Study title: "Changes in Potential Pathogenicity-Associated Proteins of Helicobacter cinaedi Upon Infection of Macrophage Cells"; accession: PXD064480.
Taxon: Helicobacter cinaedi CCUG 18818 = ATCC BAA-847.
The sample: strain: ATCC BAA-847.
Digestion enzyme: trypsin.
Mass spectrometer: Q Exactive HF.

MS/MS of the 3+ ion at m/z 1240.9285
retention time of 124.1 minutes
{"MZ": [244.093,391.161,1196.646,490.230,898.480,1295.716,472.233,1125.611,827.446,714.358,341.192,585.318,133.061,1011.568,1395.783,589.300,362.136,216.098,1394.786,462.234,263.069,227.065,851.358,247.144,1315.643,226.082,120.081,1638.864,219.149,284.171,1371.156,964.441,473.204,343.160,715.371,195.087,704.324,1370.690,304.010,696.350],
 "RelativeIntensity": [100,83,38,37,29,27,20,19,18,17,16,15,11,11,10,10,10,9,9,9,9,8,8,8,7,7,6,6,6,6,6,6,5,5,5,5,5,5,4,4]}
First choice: DQFVVDM[Oxidation]IQGGAGTSTNMNTNEVVANLALEIMGHK
Assignment confidence: almost certain, 98%
Close rivals: none
Modified residues: oxidation on M7
Chemical formula: C156H254N44O55S3
Calculated monoisotopic mass: 3719.7593 Da
Backbone bonds with an ion: 19 of 34
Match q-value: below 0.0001
Protein: Aspartate ammonia-lyase (aspA, A0AAI8QH55)
Observed mass: 3719.764 Da
Stretches of unproven order: D1-Q2, Q9-E22, H34-K35
Explained peaks: b2 at 244.093 | b3 at 391.161 | y11 at 1196.646 | b4 at 490.230 | y8 at 898.480 | y12 at 1295.716 | y4 at 472.233 | y10 at 1125.611 | y7 at 827.446 | y6 at 714.358 | y3 at 341.192 | y5 at 585.318 | y9 at 1011.568 | y13 isotope at 1395.783 | b5 at 589.300 | internal VDM[Oxidation] at 362.136 | a2 at 216.098 | y13 at 1394.786 | a4 at 462.234 | internal DM[Oxidation] at 263.069 | b2-NH3 at 227.065 | b7 at 851.358 | internal FV at 247.144 | b2-H2O at 226.082 | immonium F at 120.081 | internal FV-CO at 219.149 | y2 at 284.171 | b8 at 964.441 | b4-NH3 at 473.204 | internal NEV at 343.160 | internal GH at 195.087 | b6 at 704.324 | y6-H2O at 696.350